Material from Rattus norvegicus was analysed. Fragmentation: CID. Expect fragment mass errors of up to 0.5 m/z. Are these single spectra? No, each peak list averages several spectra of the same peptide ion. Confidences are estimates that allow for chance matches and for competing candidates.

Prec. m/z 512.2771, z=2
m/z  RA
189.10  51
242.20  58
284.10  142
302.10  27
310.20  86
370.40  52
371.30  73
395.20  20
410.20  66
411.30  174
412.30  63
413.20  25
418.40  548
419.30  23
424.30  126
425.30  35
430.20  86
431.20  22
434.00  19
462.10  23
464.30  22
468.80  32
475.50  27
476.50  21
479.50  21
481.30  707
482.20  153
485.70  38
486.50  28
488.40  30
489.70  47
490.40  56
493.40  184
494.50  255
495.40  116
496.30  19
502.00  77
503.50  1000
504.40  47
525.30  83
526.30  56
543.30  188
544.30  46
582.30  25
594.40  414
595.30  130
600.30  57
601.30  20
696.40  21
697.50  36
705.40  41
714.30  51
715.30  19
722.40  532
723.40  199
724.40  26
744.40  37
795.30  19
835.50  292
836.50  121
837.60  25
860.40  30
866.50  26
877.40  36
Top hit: STIQLGNYK, 99%
Elemental formula: C45H74N12O15
Share of listed intensity explained: 74%
Bonds covered: 8 of 8
Source protein: Decorin (Dcn, Q01129)
Position in protein: 346-354
Peak annotations: {"189.10": "b2", "284.10": "b3-H2O", "302.10": "b3", "310.20": "y2", "418.40": "y7++", "424.30": "y3", "425.30": "y3 isotope", "430.20": "b4", "431.20": "b4 isotope", "464.30": "y4-NH3", "468.80": "y8++", "481.30": "y4", "482.20": "y4 isotope", "503.50": "precursor-H2O++", "525.30": "b5-H2O", "543.30": "b5", "544.30": "b5 isotope", "582.30": "b6-H2O", "594.40": "y5", "595.30": "y5 isotope", "600.30": "b6", "601.30": "b6 isotope", "696.40": "b7-H2O", "705.40": "y6-NH3", "722.40": "y6", "723.40": "y6 isotope", "835.50": "y7", "836.50": "y7 isotope", "860.40": "b8-NH3", "877.40": "b8"}